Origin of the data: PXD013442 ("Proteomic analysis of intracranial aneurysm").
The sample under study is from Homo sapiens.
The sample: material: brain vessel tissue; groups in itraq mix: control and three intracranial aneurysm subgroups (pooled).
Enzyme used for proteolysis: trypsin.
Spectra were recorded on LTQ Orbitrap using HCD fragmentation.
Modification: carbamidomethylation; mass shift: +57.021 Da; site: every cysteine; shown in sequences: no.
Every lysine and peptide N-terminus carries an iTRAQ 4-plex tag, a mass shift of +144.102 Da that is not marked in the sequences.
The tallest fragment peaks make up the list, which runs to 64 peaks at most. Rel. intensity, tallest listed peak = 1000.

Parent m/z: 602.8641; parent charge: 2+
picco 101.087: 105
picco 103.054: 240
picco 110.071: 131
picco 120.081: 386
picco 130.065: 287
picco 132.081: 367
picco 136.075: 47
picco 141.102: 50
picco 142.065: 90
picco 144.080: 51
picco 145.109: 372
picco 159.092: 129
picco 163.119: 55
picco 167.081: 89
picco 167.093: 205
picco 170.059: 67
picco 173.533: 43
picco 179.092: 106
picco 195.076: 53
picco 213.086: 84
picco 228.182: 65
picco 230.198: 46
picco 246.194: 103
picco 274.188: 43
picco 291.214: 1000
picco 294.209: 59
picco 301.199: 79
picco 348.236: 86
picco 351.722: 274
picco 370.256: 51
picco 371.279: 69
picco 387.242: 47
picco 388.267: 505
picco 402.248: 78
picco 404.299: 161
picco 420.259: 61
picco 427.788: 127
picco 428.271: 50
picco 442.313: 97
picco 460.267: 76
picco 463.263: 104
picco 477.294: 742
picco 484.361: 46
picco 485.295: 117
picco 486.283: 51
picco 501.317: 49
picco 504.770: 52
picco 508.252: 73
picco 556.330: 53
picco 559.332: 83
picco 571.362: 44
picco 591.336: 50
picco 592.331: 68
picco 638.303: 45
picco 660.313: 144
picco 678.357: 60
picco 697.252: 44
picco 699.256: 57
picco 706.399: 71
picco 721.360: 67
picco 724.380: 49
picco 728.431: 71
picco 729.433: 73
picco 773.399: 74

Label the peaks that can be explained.
y1 +K at 291.214 | y2 +W at 477.294 | y4 +ED at 721.360 | b2 +IL at 371.279 | b3 +I at 484.361 | b5 +ED at 728.431 | y1-NH3 at 274.188 | y2-NH3 at 460.267 | a1 at 230.198 | Imm-W at 159.092 | intact tag at 145.109

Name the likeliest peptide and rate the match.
{"ILIEDWK": 0.99}

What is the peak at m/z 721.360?
What appears at m/z 721.360 is y4, namely the last 4 residues (EDWK), charge 1+.

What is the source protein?
Glucosidase 2 subunit beta (PRKCSH, P14314), residues 143 to 149.

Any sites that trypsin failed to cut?
Count: 0.

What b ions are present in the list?
b2, b3 and b5.